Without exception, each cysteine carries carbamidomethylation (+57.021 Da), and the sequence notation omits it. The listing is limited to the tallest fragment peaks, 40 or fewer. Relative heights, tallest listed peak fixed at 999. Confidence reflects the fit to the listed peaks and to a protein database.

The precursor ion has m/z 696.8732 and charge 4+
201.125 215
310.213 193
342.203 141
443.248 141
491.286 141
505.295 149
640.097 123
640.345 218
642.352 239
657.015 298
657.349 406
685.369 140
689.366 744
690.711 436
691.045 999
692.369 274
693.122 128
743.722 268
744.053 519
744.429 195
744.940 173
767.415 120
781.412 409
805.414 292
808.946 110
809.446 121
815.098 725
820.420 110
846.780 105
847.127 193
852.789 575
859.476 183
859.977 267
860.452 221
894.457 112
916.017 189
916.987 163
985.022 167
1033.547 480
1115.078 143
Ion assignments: 505.295 is y5, 642.352 is y6, 805.414 is y7, 985.022 is y17++, 657.015 is y17+++, 1033.547 is y18++, 689.366 is y18+++, 1115.078 is y19++, 743.722 is y19+++, 781.412 is y20+++, 815.098 is y21+++, 852.789 is y22+++, 342.203 is b3, 443.248 is b4, 201.125 is a2, 692.369 is precursor-H2O++++, 491.286 is int(LTLY), 657.349 is y17+++ 13C, 744.053 is y19+++ 13C
Likeliest peptide: DILTLYPHIDESKIEVIYHGTSIK
Reliability: highly likely, 90%
Chemical formula: C128H202N30O39 | Calculated monoisotopic mass: 2783.4745 Da | Error: -3.9 ppm | Backbone bonds with an ion: 9 of 23 | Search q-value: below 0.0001 | Neutral mass: 2783.464 Da

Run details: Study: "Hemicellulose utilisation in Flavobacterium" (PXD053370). Species of origin: Flavobacterium sp. F52. Sample details: strain: DSM2064 (UW101); material: whole cells; medium: minimal A medium with glucose. Digestion enzyme: trypsin. Note that the instrument was Orbitrap Fusion.